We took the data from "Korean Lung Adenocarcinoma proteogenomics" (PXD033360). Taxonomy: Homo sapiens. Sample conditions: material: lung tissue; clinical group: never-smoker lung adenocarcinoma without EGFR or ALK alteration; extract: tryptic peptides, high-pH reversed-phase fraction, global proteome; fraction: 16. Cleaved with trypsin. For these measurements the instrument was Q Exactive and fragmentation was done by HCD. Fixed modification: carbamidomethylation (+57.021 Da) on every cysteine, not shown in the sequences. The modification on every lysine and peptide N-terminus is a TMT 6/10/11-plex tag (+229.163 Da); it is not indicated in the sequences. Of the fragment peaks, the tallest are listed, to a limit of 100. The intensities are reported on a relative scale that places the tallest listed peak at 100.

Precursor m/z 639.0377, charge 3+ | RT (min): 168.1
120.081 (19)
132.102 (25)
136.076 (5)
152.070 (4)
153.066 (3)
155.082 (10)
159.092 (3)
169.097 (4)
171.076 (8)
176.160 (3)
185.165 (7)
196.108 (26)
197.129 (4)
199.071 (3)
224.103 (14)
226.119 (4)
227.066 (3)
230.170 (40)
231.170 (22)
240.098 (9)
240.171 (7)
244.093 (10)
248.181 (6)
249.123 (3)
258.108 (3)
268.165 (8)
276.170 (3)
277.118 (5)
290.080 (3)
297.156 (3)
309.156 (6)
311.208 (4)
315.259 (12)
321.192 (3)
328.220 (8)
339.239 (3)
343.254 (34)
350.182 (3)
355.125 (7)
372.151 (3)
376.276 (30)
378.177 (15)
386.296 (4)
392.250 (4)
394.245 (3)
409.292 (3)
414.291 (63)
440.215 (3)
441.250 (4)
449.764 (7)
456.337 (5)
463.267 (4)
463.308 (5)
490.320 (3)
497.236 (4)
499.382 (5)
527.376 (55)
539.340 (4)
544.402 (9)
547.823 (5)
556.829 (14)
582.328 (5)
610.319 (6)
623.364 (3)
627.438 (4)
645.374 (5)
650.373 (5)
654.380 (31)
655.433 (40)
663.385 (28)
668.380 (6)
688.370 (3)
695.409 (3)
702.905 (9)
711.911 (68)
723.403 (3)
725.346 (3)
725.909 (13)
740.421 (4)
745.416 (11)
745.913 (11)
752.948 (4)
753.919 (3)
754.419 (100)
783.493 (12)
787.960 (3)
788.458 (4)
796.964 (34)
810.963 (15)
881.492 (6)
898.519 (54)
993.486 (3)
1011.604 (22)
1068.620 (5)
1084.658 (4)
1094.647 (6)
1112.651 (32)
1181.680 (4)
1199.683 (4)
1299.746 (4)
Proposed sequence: LALQQDLTSMAP[Oxidation]GLVI
Match probability: 60%
Other contenders: LALQQDLTSM[Oxidation]APGLVI - 25%
The doubt is over which residue is modified.
Protein match: Erlin-2 (ERLIN2, O94905) | Protein positions: 150-165 | Neutral mass: 1914.091 Da
Assignments (top candidate): 414.291 (b(2)), 527.376 (b(3)), 898.519 (b(6)), 230.170 (whole tag), 655.433 (b(4)), 343.254 (b(1)), 1112.651 (b(8)), 132.102 (y(1)), 231.170 (y(2)), 1011.604 (b(7)), 315.259 (a(1)), 783.493 (b(5)), 1094.647 (b(8)-H2O), 881.492 (b(6)-NH3), 499.382 (a(3)), 627.438 (a(4)), 1181.680 (b(9)-H2O), 1199.683 (b(9)), 386.296 (a(2)), 1084.658 (a(8)), 372.151 (QQD internal)